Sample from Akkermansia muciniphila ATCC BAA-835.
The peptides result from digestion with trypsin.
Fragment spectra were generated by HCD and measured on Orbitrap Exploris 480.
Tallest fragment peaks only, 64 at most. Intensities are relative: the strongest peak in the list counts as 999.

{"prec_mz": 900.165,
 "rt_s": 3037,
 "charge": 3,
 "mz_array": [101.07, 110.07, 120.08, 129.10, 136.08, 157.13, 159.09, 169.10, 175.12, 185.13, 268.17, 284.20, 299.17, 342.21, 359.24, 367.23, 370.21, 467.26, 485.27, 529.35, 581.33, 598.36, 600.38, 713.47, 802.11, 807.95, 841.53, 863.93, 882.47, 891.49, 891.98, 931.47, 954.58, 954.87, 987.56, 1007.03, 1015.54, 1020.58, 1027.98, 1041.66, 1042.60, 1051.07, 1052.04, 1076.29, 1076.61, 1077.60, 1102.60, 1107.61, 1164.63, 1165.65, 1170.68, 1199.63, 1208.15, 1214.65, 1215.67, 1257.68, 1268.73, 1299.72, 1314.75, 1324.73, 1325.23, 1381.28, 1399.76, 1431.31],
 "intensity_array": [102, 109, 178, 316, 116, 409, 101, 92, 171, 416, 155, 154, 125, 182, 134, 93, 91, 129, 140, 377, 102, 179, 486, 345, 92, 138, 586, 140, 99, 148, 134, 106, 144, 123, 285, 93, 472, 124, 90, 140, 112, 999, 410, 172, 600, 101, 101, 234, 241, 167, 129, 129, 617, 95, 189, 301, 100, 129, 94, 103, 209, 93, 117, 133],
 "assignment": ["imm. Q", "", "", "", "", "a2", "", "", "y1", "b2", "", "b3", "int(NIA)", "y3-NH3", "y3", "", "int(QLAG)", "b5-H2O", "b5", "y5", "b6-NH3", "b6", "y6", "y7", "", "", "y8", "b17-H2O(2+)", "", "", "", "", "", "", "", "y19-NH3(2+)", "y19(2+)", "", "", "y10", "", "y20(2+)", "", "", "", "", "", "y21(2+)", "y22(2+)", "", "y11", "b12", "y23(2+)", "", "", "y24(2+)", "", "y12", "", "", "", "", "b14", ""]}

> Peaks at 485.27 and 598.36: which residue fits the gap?
The spacing of 113.09 matches leucine or isoleucine (L/I), whose residue mass is 113.08.

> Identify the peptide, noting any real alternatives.
AIVSNIAGTTRDTVEESIQLAGLALR 0.99

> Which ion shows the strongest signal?
Peak m/z 1051.07 -> y20(2+): the last 20 residues (AGTTRDTVEESIQLAGLALR), charge 2+.

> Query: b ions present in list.
b2, b3, b5, b6, b12 and b14.

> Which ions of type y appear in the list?
y1, y3, y5, y6, y7, y8, y10, y11, y12, y19, y20, y21, y22, y23 and y24.